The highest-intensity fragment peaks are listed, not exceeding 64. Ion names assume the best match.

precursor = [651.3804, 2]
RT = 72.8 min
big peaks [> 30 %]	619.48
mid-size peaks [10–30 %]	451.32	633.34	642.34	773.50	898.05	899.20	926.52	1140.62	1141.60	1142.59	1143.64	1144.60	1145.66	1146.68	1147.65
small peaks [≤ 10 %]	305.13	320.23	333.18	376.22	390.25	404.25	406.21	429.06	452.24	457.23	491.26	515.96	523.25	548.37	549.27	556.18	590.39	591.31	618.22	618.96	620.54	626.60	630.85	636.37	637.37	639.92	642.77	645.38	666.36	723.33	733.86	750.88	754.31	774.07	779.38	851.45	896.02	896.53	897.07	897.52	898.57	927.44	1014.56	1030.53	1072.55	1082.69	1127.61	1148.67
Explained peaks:
451.32 → y3 +YLR
666.36 → y6 +SAG
779.38 → y7 +I
390.25 → y7^2+
926.52 → y8 +F
376.22 → b1 +[TMTpro]-A
523.25 → b2 +F
636.37 → b3 +I
723.33 → b4 +S
851.45 → b6 +AG
1014.56 → b7 +Y
1127.61 → b8 +L
491.26 → y4-NH3
642.34 → parent-H2O^2+
452.24 → y3 isotope
637.37 → b3 isotope
927.44 → y8 isotope
Peptide call: [TMTpro]-AFISAGYLR
ID confidence: strong
Elemental formula: C55[13C]7H97N13[15N]2O15 | Precursor mass error: -0.1 ppm | Matched intensity: 20% | Bond coverage: 7 of 8 | Taxon: Homo sapiens

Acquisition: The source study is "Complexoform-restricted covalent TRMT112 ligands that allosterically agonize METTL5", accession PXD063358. The sample is from Homo sapiens. The digestion used trypsin. Ion dissociation was performed by CID. The fragment scans are low resolution (about ±0.5 m/z).